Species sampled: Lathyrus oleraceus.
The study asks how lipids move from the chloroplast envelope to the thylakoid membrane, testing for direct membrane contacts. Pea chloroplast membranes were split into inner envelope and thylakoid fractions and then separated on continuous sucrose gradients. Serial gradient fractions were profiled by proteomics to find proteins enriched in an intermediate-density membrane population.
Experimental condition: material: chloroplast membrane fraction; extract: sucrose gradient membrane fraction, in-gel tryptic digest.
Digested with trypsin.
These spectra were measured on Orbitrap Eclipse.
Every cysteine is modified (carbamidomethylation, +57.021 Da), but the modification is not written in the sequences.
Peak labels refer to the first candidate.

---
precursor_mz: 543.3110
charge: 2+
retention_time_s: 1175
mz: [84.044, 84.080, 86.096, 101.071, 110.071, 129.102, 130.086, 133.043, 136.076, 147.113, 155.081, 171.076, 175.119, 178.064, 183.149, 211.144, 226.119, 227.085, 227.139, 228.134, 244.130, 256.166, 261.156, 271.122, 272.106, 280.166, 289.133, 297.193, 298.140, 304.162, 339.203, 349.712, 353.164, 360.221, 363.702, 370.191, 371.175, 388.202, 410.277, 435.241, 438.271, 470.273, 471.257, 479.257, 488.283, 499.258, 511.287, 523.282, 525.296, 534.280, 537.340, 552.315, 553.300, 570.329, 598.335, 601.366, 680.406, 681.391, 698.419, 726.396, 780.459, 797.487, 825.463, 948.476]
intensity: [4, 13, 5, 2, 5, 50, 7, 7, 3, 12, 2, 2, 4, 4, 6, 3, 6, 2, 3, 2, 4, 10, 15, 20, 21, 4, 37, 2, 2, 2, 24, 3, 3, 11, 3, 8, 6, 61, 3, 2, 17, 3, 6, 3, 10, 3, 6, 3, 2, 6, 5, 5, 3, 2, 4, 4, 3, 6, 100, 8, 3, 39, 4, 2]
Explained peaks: 698.419 y6 | 388.202 b3 | 129.102 y1-H2O | 797.487 y7 | 289.133 b2 | 339.203 int. PIQ | 272.106 b2-NH3 | 271.122 b2-H2O | 438.271 int. VPIQ | 261.156 y2 | 84.080 imm. K-NH3 | 147.113 y1 | 360.221 y3 | 488.283 y4 | 370.191 b3-H2O | 726.396 b6 | 133.043 a1 | 130.086 y1-NH3 | 681.391 y6-NH3 | 471.257 y4-NH3 | 371.175 b3-NH3 | 183.149 int. PI-CO | 552.315 int. PIQVN | 86.096 imm. L/I | 825.463 b7 | 598.335 b5 | 601.366 y5 | 244.130 y2-NH3 | 84.044 imm. Q-NH3 | 349.712 y6^2 | 780.459 y7-NH3 | 470.273 y4-H2O | 363.702 b6^2 | 211.144 int. PI | 228.134 int. QV | 101.071 imm. Q
Proposed peptide: CKVPIQVNK (near certain)
Formula: C47H84N14O13S | Theoretical neutral mass: 1084.6063 Da | Bond coverage: 7 of 8 | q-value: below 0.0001 | Observed mass: 1084.607 Da | Order taken from the database: C1-K2